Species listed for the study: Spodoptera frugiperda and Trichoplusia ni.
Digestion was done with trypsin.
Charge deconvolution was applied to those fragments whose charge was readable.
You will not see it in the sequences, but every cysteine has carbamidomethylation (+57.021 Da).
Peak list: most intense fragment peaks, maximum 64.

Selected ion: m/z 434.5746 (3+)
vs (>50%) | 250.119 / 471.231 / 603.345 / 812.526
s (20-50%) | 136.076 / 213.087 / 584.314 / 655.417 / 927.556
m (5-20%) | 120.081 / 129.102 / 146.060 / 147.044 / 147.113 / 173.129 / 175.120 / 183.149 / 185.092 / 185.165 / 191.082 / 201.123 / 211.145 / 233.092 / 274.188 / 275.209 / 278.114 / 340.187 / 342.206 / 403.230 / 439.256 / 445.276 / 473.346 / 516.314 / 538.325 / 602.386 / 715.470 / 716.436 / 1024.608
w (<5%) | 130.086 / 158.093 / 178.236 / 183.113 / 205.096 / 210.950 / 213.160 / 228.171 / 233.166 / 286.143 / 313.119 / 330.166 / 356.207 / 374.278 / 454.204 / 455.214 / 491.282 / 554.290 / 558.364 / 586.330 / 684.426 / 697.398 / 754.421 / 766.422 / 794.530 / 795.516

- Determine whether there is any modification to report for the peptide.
  No, none to report.

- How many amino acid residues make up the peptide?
  Residues: 11.

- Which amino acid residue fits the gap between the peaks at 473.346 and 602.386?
  The gap equals 129.040 and corresponds to glutamate (E), which has a residue mass of 129.043.

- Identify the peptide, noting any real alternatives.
  NYPDPLEVVKK
Reliability: 99%

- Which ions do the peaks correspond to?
  812.526 (y7), 250.119 (a2), 136.076 (Imm-Y), 927.556 (y8), 129.102 (y1-H2O), 1024.608 (y9), 602.386 (y5), 439.256 (PLEV internal), 275.209 (y2), 340.187 (PLE internal), 715.470 (y6), 473.346 (y4), 278.114 (b2), 538.325 (PLEVV internal), 147.113 (y1), 342.206 (y9³⁺), 374.278 (y3), 130.086 (y1-NH3), 455.214 (DPLE internal)